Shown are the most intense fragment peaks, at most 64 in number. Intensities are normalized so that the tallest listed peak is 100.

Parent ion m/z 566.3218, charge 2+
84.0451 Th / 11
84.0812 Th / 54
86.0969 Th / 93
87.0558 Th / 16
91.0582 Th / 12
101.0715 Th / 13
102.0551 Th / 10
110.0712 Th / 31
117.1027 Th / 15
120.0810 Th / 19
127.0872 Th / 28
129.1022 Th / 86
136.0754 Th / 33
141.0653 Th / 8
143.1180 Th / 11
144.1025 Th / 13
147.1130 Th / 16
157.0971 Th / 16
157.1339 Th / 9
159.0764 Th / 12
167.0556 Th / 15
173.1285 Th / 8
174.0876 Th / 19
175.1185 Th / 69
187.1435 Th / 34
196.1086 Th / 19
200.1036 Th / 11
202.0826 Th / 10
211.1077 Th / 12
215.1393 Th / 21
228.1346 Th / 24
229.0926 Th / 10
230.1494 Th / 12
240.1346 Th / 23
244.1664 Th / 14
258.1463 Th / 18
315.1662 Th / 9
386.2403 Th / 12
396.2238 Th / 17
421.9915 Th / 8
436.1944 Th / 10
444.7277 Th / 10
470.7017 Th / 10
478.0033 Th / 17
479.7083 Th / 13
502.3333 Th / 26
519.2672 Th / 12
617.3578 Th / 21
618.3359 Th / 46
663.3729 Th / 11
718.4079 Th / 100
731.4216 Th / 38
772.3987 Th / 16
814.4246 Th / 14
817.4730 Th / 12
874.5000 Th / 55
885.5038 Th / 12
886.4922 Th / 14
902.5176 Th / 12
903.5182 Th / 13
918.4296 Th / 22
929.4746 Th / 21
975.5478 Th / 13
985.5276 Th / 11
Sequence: K[+27.9949]TGVTDTILR
ID confidence: low, 45%
Competing matches: [+27.9949]-KTGVTDTILR (low, 40%); something else (very low, 15%)
Positional isomers that this scan does not fully resolve.
Fragment annotation, assuming the first: y(1) = 175.12, y(4) = 502.33, y(5) = 617.36, y(6) = 718.41, y(7) = 817.47, y(8) = 874.50, y(9) = 975.55, b(2) = 258.15, b(3) = 315.17, b(2)-H2O = 240.13, b(4)-H2O = 396.22, a(1) = 129.10, a(2) = 230.15, L/I immonium = 86.10

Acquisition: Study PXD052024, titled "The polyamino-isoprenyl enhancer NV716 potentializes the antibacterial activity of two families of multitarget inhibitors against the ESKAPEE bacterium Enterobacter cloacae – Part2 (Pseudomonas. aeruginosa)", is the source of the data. The sample was obtained from Pseudomonas aeruginosa BWHPSA046. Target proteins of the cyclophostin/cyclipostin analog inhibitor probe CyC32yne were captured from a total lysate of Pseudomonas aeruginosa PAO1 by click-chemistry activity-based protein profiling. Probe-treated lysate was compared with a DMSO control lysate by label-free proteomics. Conditions of this sample: strain: PAO1; material: total cell lysate; extract: streptavidin enrichment of desthiobiotin-clicked proteins. Digestion of the proteins employed trypsin. Run on Q Exactive Plus. Peaks come from MaxQuant's processed lists, in which most multiply charged fragments are given as 1+.